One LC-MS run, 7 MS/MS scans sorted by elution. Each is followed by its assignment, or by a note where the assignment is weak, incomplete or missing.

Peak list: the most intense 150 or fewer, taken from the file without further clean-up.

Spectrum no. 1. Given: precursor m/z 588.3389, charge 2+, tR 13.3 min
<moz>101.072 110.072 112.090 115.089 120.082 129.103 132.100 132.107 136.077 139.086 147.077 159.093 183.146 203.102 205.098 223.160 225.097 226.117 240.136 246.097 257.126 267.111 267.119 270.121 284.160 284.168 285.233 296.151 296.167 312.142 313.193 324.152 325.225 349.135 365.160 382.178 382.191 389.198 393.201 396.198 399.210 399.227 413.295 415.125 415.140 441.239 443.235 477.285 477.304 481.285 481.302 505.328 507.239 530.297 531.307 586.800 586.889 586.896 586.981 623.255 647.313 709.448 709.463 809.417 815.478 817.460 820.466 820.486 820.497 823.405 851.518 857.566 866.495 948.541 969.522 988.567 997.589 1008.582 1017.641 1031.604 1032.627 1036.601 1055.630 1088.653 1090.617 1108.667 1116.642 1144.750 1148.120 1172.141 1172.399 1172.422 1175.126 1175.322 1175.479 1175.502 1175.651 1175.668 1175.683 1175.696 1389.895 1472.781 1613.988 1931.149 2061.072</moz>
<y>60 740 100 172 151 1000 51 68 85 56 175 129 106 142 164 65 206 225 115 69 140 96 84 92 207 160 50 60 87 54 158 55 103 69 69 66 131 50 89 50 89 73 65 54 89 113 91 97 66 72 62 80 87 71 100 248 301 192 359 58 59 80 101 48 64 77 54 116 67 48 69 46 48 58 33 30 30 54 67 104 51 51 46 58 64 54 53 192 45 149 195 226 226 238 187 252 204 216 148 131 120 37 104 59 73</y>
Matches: no confident match

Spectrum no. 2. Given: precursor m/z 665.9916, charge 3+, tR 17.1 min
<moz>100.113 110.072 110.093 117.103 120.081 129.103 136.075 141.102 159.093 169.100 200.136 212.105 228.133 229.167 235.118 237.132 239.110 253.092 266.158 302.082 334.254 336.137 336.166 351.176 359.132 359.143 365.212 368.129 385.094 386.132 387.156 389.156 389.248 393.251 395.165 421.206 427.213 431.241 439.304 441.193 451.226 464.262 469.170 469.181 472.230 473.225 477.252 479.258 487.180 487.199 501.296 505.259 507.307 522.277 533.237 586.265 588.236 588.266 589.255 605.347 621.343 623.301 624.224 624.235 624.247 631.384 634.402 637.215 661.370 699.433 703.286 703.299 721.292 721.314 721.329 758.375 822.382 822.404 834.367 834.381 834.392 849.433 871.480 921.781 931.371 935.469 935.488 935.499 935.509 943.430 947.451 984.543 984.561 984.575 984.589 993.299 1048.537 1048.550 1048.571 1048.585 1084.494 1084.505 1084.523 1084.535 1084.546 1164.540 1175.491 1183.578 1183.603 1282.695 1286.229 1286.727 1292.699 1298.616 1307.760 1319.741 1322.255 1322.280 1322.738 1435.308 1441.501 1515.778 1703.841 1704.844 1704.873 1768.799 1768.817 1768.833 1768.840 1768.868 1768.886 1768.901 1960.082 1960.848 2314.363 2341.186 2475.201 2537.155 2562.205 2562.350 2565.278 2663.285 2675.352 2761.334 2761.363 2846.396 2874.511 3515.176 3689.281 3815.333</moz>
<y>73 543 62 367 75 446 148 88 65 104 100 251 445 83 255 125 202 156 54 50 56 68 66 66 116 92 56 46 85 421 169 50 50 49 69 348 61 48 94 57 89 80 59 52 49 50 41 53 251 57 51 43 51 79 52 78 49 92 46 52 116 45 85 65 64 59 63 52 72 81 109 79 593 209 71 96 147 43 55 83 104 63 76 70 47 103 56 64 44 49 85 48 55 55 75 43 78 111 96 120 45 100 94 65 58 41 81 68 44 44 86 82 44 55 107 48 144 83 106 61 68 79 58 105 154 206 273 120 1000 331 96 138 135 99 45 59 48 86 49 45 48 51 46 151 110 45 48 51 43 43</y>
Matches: {"VQPNM[Oxidation]LNVHLLPHTHDD": "99%"}
Ion assignments: 386.132 y3, 487.180 y4, 624.235 y5, 721.292 y6, 834.381 y7, 947.451 y8, 1084.523 y9, 1183.578 y10, 1768.840 y15, 228.133 b2, 586.265 b5, 368.129 y3-18, 469.170 y4-18, 703.286 y6-18, 1704.844 y15-64, 200.136 a2, 336.166 internal PHT, 351.176 internal NVH, 359.143 internal PNM[Oxidation], 464.262 internal LNVH, 473.225 internal PHTH, 487.199 internal QPNM[Oxidation], 110.072 immonium H

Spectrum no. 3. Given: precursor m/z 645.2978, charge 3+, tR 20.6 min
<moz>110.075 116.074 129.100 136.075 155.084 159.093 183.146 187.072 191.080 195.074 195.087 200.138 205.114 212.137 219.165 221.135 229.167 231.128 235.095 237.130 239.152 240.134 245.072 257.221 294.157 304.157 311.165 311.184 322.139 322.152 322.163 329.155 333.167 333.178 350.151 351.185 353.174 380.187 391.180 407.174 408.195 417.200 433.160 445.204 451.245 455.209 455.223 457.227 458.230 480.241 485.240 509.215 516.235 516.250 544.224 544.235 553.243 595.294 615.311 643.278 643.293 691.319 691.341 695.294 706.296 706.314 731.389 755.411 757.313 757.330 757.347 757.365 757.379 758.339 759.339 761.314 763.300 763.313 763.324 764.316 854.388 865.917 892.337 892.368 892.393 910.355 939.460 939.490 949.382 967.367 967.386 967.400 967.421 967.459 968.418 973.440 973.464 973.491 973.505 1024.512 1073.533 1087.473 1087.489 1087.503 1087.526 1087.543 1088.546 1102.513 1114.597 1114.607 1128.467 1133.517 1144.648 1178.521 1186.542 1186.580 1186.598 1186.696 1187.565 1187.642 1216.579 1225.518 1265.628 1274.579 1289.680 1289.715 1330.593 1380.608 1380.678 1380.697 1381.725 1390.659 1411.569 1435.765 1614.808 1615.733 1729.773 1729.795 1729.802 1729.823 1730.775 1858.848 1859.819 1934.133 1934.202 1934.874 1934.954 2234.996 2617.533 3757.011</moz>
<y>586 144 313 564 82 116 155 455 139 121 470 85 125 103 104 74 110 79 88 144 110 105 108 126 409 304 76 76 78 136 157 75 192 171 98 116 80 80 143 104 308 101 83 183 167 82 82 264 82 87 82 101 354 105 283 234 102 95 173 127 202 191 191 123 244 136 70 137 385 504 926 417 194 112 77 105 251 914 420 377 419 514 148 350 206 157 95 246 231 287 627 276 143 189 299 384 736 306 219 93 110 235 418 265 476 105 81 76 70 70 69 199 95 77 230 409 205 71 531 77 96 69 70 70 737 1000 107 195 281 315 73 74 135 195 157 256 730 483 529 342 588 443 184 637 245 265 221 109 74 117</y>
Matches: {"YWGHVNPIGPRACYDEG": "99%"}
Ion assignments: 910.355 y8, 967.400 y9, 1390.659 y13, 350.151 b2, 407.174 b3, 544.235 b4, 643.293 b5, 322.152 b5(2+), 757.347 b6, 854.388 b7, 967.459 b8, 1024.512 b9, 1614.808 b14, 1729.795 b15, 1858.848 b16, 187.072 y2-18, 892.368 y8-18, 949.382 y9-18, 1274.579 y12-17, 516.235 a4, 615.311 a5, 939.490 a8, 136.075 immonium Y, 159.093 immonium W, 758.339 b6 isotope, 759.339 b6 2nd isotope, 968.418 y9 isotope, 1730.775 b15 isotope

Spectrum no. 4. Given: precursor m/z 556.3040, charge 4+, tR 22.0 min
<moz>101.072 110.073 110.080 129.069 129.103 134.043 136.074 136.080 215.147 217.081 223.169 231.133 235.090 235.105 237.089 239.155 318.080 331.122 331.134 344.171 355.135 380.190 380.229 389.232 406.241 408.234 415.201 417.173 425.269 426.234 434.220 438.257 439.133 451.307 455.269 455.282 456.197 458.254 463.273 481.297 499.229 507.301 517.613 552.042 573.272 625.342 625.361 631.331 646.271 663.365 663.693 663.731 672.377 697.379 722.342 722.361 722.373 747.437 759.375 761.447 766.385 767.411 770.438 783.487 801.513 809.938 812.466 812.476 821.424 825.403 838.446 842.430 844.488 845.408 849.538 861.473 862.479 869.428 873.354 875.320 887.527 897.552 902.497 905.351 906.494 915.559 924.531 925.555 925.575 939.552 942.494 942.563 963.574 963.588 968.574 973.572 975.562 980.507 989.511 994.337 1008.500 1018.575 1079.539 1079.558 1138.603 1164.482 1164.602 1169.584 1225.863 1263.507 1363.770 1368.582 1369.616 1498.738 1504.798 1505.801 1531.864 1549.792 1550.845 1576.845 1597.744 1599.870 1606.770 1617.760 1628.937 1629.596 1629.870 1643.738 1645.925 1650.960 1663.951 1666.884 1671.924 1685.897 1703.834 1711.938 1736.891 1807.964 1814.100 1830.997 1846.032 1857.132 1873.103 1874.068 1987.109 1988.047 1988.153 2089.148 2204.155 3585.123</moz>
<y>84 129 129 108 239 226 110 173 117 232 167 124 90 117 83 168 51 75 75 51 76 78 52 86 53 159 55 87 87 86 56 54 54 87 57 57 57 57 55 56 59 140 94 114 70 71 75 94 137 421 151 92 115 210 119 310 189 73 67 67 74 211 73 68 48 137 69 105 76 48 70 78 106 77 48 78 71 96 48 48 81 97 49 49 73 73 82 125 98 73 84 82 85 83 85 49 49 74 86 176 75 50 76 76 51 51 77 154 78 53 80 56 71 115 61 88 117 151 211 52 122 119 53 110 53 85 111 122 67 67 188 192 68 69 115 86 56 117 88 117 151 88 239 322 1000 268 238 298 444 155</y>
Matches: {"RPPGQGEFRALNARLPLNTD": "90%"}
Ion assignments: 134.043 y1, 235.090 y2, 672.377 y6, 1629.870 y14, 408.234 b4, 722.361 b7, 869.428 b8, 1550.845 b14, 517.613 b14(3+), 1663.951 b15, 1874.068 b17, 625.361 b17(3+), 1988.047 b18, 663.365 b18(3+), 2089.148 b19, 217.081 y2-18, 331.122 y3-18, 1008.500 b9-17, 1079.539 b10-17, 767.411 b14-17(2+), 1645.925 b15-18, 552.042 p-17(4+), 380.190 internal PPGQ, 426.234 internal PLNT, 455.269 internal RALN, 101.072 immonium Q, 663.693 b18(3+) isotope

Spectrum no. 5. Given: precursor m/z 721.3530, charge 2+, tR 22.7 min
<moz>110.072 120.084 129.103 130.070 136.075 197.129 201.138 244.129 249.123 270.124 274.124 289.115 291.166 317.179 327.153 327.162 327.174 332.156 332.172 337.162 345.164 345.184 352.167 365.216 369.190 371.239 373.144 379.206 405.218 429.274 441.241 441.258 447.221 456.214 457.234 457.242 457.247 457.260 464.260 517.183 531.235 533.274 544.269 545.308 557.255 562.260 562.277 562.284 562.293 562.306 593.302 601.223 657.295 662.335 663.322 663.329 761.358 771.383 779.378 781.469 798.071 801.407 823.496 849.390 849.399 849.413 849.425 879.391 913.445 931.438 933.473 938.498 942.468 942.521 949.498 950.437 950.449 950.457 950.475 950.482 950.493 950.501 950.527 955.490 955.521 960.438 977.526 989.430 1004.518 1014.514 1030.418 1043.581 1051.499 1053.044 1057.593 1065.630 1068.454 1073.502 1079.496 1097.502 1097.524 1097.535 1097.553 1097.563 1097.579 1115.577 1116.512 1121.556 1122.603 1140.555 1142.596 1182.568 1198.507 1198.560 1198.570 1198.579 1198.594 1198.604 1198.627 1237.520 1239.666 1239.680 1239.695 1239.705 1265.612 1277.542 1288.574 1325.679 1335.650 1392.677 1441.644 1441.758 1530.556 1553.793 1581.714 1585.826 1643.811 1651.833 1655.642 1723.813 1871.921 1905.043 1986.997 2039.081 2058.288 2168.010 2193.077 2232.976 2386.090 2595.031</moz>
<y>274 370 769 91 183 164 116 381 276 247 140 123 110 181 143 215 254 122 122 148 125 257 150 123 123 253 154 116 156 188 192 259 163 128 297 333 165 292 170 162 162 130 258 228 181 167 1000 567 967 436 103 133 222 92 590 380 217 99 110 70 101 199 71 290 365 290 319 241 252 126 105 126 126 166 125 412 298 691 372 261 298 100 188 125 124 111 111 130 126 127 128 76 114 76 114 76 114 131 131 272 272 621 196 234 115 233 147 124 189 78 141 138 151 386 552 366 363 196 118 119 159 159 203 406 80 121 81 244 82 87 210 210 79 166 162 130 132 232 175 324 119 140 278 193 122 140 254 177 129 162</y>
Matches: {"SGVTFTWTPSSGKS": "90%"}
Ion assignments: 291.166 y3, 562.284 y6, 663.329 y7, 332.172 y7(2+), 849.413 y8, 950.457 y9, 1097.524 y10, 1198.570 y11, 244.129 b3, 779.378 b7, 447.221 y5-18, 544.269 y6-18, 327.162 b4-18, 761.358 b7-18

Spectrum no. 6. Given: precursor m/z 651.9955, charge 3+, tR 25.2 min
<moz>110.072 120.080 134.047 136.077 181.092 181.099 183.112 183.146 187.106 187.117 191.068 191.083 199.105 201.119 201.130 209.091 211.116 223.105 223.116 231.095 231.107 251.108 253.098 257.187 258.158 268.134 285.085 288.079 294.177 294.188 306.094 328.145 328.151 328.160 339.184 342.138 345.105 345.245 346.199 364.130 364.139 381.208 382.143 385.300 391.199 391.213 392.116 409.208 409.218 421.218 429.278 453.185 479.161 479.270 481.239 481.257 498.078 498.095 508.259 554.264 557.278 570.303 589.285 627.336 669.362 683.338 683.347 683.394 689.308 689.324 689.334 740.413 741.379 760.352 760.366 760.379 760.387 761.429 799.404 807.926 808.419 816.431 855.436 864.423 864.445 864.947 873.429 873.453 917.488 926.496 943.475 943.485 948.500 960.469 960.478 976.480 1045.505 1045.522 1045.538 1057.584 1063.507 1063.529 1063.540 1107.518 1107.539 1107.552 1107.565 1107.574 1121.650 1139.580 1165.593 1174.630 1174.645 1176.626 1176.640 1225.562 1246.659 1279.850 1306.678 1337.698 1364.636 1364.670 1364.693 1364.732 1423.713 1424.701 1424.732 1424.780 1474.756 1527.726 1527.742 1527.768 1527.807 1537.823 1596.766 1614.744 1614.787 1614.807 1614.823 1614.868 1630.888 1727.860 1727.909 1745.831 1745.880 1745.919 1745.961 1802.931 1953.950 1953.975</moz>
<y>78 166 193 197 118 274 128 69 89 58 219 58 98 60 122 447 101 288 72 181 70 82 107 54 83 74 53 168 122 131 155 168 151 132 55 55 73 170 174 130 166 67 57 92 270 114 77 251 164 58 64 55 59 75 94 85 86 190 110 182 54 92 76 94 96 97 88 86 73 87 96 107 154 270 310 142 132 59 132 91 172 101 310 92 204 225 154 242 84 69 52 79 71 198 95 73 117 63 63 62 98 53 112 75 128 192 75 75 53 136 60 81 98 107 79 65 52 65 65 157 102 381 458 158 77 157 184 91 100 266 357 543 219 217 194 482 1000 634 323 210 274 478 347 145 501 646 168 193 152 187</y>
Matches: {"EPLSYTRFSLARQVDGD": "99%"}
Ion assignments: 134.047 y1, 191.068 y2, 306.094 y3, 689.324 y6, 760.352 y7, 873.453 y8, 960.478 y9, 1107.539 y10, 554.264 y10(2+), 1364.693 y12, 1527.768 y13, 1614.787 y14, 807.926 y14(2+), 1727.860 y15, 864.445 y15(2+), 288.079 y3-18, 855.436 y8-18, 943.475 y9-17, 1246.659 y11-17, 1596.766 y14-18, 799.404 y14-17(2+), 209.091 b2-18, 409.208 b4-18, 976.480 b8-18, 1063.507 b9-18, 1176.626 b10-18, 589.285 b10-17(2+), 1630.888 b14-18, 816.431 b14-17(2+), 1745.880 b15-18, 1802.931 b16-18, 199.105 a2, 1953.975 p, 391.213 internal RFS, 421.218 internal YTR, 508.259 internal SYTR, 120.080 immonium F, 136.077 immonium Y, 808.419 y14(2+) isotope, 864.947 y15(2+) isotope

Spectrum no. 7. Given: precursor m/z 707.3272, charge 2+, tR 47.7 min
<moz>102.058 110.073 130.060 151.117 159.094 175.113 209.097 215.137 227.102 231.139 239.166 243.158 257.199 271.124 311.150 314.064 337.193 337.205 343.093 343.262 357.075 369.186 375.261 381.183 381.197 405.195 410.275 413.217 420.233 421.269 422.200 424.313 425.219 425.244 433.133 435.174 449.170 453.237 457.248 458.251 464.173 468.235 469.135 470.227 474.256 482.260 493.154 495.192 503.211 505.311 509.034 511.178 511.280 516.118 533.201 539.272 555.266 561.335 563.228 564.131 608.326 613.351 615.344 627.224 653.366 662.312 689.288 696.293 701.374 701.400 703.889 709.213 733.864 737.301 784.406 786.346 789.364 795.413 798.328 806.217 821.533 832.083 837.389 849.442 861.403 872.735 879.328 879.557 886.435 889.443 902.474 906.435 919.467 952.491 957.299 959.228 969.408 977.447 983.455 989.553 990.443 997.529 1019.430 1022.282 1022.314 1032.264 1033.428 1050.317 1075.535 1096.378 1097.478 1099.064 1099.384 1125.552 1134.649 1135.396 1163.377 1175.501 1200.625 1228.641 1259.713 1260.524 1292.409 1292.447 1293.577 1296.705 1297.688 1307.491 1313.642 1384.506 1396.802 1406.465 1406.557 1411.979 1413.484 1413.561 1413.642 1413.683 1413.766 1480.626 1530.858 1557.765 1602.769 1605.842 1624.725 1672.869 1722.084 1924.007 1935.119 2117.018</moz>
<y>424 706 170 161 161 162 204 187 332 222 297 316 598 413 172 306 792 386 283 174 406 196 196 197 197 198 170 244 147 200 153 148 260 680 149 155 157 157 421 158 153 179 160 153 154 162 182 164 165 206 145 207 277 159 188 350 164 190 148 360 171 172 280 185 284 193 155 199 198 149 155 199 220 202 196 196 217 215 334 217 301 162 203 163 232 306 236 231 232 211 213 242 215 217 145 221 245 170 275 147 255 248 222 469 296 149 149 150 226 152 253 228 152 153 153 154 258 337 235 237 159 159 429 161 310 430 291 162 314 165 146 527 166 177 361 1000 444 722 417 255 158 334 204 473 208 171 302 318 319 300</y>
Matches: not identified

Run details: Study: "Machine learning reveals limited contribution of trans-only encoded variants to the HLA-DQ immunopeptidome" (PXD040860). The origin of the sample is Homo sapiens. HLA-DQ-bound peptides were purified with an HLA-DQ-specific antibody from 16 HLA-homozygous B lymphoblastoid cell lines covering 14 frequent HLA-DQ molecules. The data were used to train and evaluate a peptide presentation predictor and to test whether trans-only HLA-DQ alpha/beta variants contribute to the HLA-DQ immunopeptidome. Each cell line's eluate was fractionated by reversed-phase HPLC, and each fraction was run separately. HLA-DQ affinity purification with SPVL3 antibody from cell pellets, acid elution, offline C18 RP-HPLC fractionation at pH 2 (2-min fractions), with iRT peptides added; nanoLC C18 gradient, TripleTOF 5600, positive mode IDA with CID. Experimental condition: run type: fraction series; strain: IHW09100; material: HLA-homozygous B lymphoblastoid cells; medium: RPMI with 15% fetal bovine serum and sodium pyruvate; extract: HLA-DQ-bound peptides (SPVL3 antibody affinity eluate); fraction: RP-HPLC fraction 21. Sample preparation did not include digestion with a protease. Mass spectrometer used: TripleTOF 5600.